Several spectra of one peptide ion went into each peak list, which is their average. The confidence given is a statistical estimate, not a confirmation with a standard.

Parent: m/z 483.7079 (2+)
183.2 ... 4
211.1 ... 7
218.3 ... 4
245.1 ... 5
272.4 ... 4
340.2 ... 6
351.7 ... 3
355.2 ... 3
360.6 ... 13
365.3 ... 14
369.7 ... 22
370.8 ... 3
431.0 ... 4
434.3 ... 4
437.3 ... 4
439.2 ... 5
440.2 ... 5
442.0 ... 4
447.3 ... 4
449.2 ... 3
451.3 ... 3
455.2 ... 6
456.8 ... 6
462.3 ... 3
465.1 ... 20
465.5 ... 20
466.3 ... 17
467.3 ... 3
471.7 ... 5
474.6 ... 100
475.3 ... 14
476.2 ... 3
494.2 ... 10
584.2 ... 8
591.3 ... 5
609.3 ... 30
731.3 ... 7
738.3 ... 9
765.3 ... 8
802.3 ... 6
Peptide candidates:
1. EVEDEM(ox)AK | 99%
Modifications: oxidation on M6 | Calculated mass: 965.4012 Da | Cleavages seen: 5 of 7
Peaks accounted for:
  211.1 b2-H2O
  218.3 y2
  340.2 b3-H2O
  360.6 y6-H2O^2
  365.3 y3
  369.7 y6^2
  455.2 b4-H2O
  474.6 precursor-H2O^2
  494.2 y4
  584.2 b5-H2O
  591.3 y5-H2O
  609.3 y5
  731.3 b6-H2O
  738.3 y6
  802.3 b7-H2O

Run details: Sample origin: Schizosaccharomyces pombe. Fragmentation type: CID. Expect fragment mass errors of up to 0.5 m/z.